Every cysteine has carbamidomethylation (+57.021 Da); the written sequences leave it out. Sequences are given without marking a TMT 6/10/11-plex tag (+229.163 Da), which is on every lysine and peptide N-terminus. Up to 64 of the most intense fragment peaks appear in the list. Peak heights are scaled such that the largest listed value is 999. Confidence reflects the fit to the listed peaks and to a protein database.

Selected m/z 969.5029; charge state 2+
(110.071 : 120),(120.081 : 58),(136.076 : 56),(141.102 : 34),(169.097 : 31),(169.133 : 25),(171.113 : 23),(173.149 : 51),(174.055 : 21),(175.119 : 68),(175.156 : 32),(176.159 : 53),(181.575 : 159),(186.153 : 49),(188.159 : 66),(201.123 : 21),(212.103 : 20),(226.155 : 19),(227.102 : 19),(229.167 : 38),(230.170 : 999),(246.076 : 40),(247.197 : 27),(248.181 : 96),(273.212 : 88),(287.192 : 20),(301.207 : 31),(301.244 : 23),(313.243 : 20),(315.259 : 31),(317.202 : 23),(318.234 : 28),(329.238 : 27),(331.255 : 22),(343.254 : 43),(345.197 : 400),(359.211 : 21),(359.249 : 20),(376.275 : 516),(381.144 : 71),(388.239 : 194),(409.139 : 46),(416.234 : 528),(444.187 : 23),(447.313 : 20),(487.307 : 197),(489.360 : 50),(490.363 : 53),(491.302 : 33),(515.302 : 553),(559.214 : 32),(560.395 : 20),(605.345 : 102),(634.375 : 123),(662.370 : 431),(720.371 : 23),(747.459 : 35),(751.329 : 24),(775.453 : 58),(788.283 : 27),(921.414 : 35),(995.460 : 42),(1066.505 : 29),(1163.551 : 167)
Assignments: {"intact tag": 230.170, "b3": 515.302, "b2": 416.234, "y1": 376.275, "b4": 662.370, "b1": 345.197, "a3": 487.307, "a2": 388.239, "y8": 1163.551, "a4": 634.375, "y3": 605.345, "b5": 775.453, "immonium F": 120.081, "y6": 995.460, "y5-NH3": 921.414, "a5": 747.459, "internal PA-CO": 141.102, "y2": 491.302, "internal PAGW(+31.99)D": 559.214, "internal PA": 169.097, "y7": 1066.505, "internal AV": 171.113, "internal PAGW(+31.99)": 444.187, "a1": 317.202, "y4": 720.371, "y1-NH3": 359.249}
Candidate peptides: {"DAVFIPAGW(+31.99)DNDK": "strong"}
Elemental formula: C82[13C]8H134N18[15N]2O27; Calculated monoisotopic mass: 1936.9936 Da; Precursor mass error: -1.2 ppm; Bond coverage: 11 of 12; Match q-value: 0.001; Source protein: Cytoplasmic dynein 1 light intermediate chain 1 (Dync1li1, Q8R1Q8); Organism: Mus musculus; Measured neutral mass: 1936.991 Da

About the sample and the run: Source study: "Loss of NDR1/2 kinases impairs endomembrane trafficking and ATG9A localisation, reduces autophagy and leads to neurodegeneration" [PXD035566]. Derived from Mus musculus. The peptides come from proteins digested with trypsin. The instrument was Orbitrap Eclipse, and the fragmentation method was HCD.